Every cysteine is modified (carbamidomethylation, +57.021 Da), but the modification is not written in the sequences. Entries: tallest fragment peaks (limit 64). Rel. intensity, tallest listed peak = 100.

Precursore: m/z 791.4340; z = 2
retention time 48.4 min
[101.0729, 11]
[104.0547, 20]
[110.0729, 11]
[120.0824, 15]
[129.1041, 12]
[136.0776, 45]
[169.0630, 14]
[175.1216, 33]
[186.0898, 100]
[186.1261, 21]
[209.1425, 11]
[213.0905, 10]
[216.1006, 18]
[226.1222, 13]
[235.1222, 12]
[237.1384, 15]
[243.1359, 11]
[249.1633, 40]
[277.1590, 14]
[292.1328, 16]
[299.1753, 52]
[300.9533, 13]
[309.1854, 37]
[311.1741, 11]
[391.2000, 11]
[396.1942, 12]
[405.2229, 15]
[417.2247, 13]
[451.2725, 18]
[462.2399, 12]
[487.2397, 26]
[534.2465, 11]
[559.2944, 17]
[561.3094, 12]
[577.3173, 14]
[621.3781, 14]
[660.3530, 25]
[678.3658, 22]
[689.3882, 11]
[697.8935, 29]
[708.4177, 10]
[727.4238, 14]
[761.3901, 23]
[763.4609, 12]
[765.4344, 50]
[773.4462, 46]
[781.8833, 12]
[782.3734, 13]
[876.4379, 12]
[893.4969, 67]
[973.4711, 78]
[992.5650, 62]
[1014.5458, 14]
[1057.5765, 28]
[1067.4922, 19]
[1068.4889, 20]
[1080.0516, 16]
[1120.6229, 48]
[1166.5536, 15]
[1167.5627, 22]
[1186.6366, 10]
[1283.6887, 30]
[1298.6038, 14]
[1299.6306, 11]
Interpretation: GQLYQVQGSGIYLR (prob. 99%)
Elemental formula: C71H112N20O21
Calculated mass: 1580.8311 Da
Intensity explained: 39%
Taxon: Carnobacterium maltaromaticum
Observed mass: 1580.853 Da
Residues the ladder does not order: G1-Q2, G10-I11, Y12-L13
Ion assignments:
[101.0729, 11] imm(Q)
[104.0547, 20] none
[110.0729, 11] none
[120.0824, 15] none
[129.1041, 12] none
[136.0776, 45] imm(Y)
[169.0630, 14] b2-17
[175.1216, 33] y1
[186.0898, 100] b2
[186.1261, 21] none
[209.1425, 11] none
[213.0905, 10] none
[216.1006, 18] none
[226.1222, 13] none
[235.1222, 12] none
[237.1384, 15] none
[243.1359, 11] none
[249.1633, 40] none
[277.1590, 14] none
[292.1328, 16] none
[299.1753, 52] b3
[300.9533, 13] none
[309.1854, 37] none
[311.1741, 11] none
[391.2000, 11] internal YQV
[396.1942, 12] none
[405.2229, 15] none
[417.2247, 13] none
[451.2725, 18] y3
[462.2399, 12] b4
[487.2397, 26] none
[534.2465, 11] none
[559.2944, 17] none
[561.3094, 12] none
[577.3173, 14] none
[621.3781, 14] y5
[660.3530, 25] none
[678.3658, 22] none
[689.3882, 11] none
[697.8935, 29] none
[708.4177, 10] y6
[727.4238, 14] none
[761.3901, 23] none
[763.4609, 12] none
[765.4344, 50] y7
[773.4462, 46] none
[781.8833, 12] none
[782.3734, 13] none
[876.4379, 12] none
[893.4969, 67] y8
[973.4711, 78] none
[992.5650, 62] y9
[1014.5458, 14] none
[1057.5765, 28] none
[1067.4922, 19] none
[1068.4889, 20] none
[1080.0516, 16] none
[1120.6229, 48] y10
[1166.5536, 15] none
[1167.5627, 22] none
[1186.6366, 10] none
[1283.6887, 30] y11
[1298.6038, 14] none
[1299.6306, 11] none

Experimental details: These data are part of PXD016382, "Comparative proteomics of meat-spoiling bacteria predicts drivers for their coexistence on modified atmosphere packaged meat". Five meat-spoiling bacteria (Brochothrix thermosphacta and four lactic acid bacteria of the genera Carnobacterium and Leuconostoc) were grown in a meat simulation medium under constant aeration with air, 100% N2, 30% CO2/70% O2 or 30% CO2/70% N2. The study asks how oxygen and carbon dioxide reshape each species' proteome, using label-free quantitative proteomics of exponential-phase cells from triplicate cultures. The sample: material: bacterial cells; medium: meat simulation medium; time: exponential growth phase. Protease: trypsin. The instrument in this experiment was Q Exactive HF-X; ions were fragmented by HCD.